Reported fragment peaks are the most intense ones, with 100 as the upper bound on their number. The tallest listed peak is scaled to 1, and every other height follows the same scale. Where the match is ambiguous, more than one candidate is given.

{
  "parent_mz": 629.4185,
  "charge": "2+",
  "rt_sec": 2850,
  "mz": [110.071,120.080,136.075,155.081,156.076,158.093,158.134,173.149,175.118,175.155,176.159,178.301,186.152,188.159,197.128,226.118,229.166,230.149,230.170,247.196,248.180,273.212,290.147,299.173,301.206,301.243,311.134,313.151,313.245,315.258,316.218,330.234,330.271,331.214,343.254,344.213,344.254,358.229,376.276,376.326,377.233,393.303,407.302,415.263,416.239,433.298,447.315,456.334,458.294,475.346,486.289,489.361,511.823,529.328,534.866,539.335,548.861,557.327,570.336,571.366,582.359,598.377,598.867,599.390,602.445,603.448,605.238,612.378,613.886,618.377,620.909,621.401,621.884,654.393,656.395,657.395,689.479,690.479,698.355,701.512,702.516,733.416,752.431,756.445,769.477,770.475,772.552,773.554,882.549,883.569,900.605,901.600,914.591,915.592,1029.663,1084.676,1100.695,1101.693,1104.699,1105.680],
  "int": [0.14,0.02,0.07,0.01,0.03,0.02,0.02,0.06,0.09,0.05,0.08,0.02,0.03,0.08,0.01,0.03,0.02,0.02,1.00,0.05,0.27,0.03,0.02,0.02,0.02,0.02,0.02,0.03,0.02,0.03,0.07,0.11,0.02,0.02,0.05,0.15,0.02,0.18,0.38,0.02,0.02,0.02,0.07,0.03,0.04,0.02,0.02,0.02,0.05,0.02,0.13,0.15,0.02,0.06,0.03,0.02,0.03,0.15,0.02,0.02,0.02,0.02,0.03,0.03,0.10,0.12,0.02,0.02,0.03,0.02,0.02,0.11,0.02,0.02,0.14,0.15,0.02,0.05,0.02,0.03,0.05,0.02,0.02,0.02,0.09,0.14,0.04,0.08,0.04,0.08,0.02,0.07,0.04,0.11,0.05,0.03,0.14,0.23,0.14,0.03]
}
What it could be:
* [TMT6plex]-QQAVLLK[TMT6plex]: 0.99
PTMs: a TMT 6/10/11-plex tag on the N-terminus and a TMT 6/10/11-plex tag on K7; Formula: C52[13C]8H106N12[15N]2O14; Backbone bonds with an ion: 6 of 6; Precursor neutral mass: 1256.822 Da; Order not fixed by the main ion series: none
Peak assignments: 376.276: y1 | 489.361: y2 | 602.445: y3 | 701.512: y4 | 772.552: y5 | 900.605: y6 | 358.229: b1 | 486.289: b2 | 557.327: b3 | 656.395: b4 | 769.477: b5 | 330.234: a1 | 458.294: a2 | 529.328: a3 | 620.909: precursor-NH3++ | 299.173: int(QAV) | 230.170: cleaved tag

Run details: Species listed for the study: Homo sapiens and Mus musculus. Lysis, reduction/alkylation, SP3 trypsin digestion, TMT isobaric labelling, pooling, offline high pH reversed-phase fractionation; nanoLC C18 with DDA on Orbitrap Fusion Lumos, positive mode. Experimental condition: method: TMT isobaric labelling, high pH reversed-phase fractionation, nanoLC-MS/MS DDA; fraction: fraction 3. Proteolysis was carried out with trypsin. For these spectra the fragmentation method was HCD.